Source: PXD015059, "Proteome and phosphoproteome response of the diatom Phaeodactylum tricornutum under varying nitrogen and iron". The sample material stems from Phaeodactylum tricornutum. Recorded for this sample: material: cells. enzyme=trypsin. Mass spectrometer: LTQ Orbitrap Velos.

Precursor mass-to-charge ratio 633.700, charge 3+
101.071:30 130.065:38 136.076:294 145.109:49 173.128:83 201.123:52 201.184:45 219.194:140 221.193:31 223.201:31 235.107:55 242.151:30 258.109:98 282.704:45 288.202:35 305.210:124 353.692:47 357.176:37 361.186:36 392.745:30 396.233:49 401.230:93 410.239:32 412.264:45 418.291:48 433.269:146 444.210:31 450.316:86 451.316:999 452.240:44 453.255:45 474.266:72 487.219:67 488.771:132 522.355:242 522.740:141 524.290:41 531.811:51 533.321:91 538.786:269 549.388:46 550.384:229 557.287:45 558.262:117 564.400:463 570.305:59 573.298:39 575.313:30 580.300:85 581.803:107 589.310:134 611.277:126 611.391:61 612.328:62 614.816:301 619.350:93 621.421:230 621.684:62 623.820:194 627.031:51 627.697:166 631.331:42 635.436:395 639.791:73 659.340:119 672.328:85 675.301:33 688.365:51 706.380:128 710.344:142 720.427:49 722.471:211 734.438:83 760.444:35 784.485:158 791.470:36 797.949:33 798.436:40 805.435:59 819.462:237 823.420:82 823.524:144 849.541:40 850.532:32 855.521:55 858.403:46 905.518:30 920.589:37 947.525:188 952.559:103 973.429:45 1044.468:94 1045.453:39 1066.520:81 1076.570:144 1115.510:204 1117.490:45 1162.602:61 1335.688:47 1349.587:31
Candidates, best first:
1. (+304.21)-QWSIQETSALK(+304.21) (almost certain)
Modifications: an iTRAQ 8-plex tag on the N-terminus and an iTRAQ 8-plex tag on K11; Elemental formula: C71[13C]14H139N21[15N]2O25; Calculated mass: 1898.0723 Da; Explained intensity: 37%; Bonds covered: 10 of 10; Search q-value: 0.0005; Species: Phaeodactylum tricornutum; Observed mass: 1898.078 Da; Residues whose order the peaks leave open: none
Peak assignments: 101.071 (imm(Q)) | 282.704 (y2++) | 305.210 (whole tag) | 412.264 (y5++) | 433.269 (b1+) | 451.316 (y1+) | 531.811 (y7-H2O++) | 564.400 (y2+) | 619.350 (b2+) | 627.697 (parent-H2O+++) | 635.436 (y3+) | 688.365 (b3-H2O+) | 706.380 (b3+) | 722.471 (y4+) | 791.470 (a4+) | 819.462 (b4+) | 823.524 (y5+) | 947.525 (b5+) | 952.559 (y6+) | 1076.570 (b6+) | 1335.688 (b9+)